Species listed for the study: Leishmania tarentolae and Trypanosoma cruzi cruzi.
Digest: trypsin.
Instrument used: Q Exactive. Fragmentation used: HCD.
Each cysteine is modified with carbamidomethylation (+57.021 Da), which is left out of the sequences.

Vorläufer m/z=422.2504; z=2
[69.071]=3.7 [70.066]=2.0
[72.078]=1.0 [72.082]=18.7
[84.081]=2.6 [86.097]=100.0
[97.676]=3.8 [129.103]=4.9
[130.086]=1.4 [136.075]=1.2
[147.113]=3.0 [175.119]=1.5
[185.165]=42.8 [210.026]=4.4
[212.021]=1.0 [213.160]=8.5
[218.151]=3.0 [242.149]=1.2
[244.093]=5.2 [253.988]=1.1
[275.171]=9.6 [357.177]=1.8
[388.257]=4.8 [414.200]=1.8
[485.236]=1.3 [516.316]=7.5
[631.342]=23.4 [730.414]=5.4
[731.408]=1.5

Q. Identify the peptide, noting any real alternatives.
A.
  IVDGALGAK	very high

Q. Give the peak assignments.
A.
m/z 72.082: Imm-V
m/z 84.081: Imm-K-NH3
m/z 86.097: Imm-L/I
m/z 129.103: y1-H2O
m/z 130.086: y1-NH3
m/z 147.113: y1
m/z 185.165: a2
m/z 213.160: b2
m/z 218.151: y2
m/z 242.149: GAL internal
m/z 244.093: DGA internal
m/z 275.171: y3
m/z 357.177: DGAL internal
m/z 388.257: y4
m/z 516.316: y6
m/z 631.342: y7
m/z 730.414: y8

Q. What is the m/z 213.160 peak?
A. m/z: 213.160 | Ion: b2 | Description: the first 2 residues (IV), charge 1+

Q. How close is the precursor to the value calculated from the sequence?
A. The calculated m/z comes out at 422.2504, for an error of +0.1 ppm.

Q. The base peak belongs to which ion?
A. m/z 86.097 represents Imm-L/I, namely the immonium ion of leucine or isoleucine.